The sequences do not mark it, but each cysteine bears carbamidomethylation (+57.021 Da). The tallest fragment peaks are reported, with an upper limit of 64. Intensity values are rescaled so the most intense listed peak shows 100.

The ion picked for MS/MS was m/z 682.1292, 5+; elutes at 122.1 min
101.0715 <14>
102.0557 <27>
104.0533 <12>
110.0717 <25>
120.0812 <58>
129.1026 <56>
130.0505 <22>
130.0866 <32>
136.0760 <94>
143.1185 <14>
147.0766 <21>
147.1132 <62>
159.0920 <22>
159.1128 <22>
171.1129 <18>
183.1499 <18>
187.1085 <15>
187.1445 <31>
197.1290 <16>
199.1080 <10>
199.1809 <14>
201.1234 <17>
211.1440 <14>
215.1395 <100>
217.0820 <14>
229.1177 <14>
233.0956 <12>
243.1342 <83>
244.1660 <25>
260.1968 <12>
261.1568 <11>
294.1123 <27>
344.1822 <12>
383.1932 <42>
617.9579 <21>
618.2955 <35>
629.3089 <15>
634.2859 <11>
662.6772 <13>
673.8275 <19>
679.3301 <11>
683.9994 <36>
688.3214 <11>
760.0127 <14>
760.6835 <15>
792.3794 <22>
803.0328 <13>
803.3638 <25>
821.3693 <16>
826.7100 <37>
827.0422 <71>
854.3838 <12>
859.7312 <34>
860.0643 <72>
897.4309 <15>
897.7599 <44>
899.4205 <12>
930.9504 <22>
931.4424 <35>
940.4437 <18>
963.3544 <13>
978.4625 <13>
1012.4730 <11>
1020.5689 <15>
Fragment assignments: 147.1132 y1 +K | 244.1660 y2 +P | 760.0127 y20³⁺ | 803.0328 y21³⁺ +E | 826.7100 y22³⁺ +A | 859.7312 y23³⁺ +V | 897.4309 y24³⁺ +I | 940.4437 y25³⁺ +E | 243.1342 b2 +LE | 129.1026 y1-H2O | 130.0866 y1-NH3 | 215.1395 a2 | 344.1822 internal TLE | 101.0715 immonium Q | 102.0557 immonium E | 104.0533 immonium M | 110.0717 immonium H | 803.3638 y21³⁺+i | 827.0422 y22³⁺+i | 860.0643 y23³⁺+i | 897.7599 y24³⁺+i
ID: LEMTLEIVAESEHEERPAGQGRDEPNMNPK
Confidence in the match: 90%
Protein match: Dysferlin (DYSF, O75923)
Position in protein: 1985-2014
Taxon: Homo sapiens

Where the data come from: Taxon: Homo sapiens. Conditions of this sample: method: Q Exactive, LC-MS/MS. The proteins were cleaved with trypsin. The technique used to fragment the peptides was HCD.